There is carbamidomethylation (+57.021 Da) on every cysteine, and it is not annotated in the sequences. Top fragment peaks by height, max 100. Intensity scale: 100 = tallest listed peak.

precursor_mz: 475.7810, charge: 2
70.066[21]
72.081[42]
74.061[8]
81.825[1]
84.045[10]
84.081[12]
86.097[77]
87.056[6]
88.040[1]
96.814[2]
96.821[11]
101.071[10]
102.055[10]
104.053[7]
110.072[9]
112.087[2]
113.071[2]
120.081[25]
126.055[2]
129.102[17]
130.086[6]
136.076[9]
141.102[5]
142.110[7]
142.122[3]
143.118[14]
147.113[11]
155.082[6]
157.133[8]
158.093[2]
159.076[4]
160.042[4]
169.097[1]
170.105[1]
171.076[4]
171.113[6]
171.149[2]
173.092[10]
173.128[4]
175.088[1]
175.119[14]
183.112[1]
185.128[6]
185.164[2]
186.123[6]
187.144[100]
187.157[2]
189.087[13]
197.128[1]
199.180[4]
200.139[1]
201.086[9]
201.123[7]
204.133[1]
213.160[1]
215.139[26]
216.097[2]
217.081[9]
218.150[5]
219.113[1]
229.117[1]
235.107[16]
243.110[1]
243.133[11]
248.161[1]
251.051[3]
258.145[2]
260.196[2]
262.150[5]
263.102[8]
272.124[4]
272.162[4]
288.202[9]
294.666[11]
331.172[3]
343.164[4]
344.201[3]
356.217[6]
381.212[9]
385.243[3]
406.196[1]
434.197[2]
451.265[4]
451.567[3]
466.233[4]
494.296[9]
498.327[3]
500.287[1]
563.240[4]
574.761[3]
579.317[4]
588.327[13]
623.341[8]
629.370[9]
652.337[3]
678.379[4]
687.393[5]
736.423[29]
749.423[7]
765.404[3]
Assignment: TILEIYAK - confident
Precursor error: -1.0 ppm | Share of listed intensity explained: 44% | Backbone bonds with an ion: 6 of 7 | Precursor neutral mass: 949.547 Da | Order not fixed by the main ion series: T1-I2
Peak annotations:
a1: 74.061
E-H2O immonium: 84.045
K-NH3 immonium: 84.081
L/I immonium: 86.097
E immonium: 102.055
y1-H2O: 129.102
y1-NH3: 130.086
Y immonium: 136.076
y1: 147.113
a2: 187.144
b2-H2O: 197.128
y2-H2O: 200.139
y2-NH3: 201.123
b2: 215.139
y2: 218.150
int. ILE: 356.217
y3: 381.212
int. EIY: 406.196
y4: 494.296
y5: 623.341
y6: 736.423

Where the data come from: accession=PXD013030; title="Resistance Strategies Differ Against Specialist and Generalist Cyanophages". Sample conditions: organism: Synechococcus; treatment: cyanophage infection. The proteins were cleaved with trypsin. Instrument and fragmentation method: Q Exactive, HCD.